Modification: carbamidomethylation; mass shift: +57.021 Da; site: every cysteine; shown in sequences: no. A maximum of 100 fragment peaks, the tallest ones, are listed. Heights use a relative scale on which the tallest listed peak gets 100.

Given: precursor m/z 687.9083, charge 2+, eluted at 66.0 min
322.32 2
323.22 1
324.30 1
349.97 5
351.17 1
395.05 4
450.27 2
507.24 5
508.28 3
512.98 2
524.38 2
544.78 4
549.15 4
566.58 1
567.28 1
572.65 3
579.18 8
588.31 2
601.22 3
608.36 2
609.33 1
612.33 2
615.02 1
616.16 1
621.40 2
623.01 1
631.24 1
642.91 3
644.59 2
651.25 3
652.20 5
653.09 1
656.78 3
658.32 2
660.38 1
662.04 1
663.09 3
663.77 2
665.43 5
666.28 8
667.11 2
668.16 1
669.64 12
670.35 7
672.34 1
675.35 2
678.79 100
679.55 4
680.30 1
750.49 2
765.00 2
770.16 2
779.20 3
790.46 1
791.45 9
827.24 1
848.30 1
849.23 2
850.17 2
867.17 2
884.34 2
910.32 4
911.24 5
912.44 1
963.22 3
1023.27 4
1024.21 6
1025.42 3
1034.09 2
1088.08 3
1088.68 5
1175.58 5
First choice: QASPSIVIALAGNK[Label:13C(6)], probability 99%
Chemical formula: C54[13C]6H105N17O19 | Theoretical neutral mass: 1373.7974 Da | Precursor mass error: +3.4 ppm | Intensity explained: 48% | Bond coverage: 5 of 13 | From protein: Ras-related protein Rab-5B (Rab5b, P61021) | Location: 121-134 | Precursor neutral mass: 1373.802 Da | Order not shown by the fragments: Q1-A2, P4-I6, V7-I8, A9-L10, A11-K14
Peak assignments:
- y4, 395.05
- y11++, 544.78
- y6, 579.18
- b7-NH3, 666.28
- b7-NH3 iso1, 667.11
- y7-NH3, 675.35
- parent-H2O++, 678.79
- y8, 791.45
- y11, 1088.68
- y12, 1175.58

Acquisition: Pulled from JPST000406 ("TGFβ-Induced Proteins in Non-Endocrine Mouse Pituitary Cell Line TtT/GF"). Derived from Mus musculus. Conditions of this sample: strain: TtT/GF; material: cultured cells; silac mix: vehicle (light) and SB431542 TGFβ receptor I inhibitor (heavy); fraction: fraction 20. The digestion used trypsin. The spectra were recorded on LTQ Orbitrap. Fragment masses are of low resolution, good to about 0.5 m/z.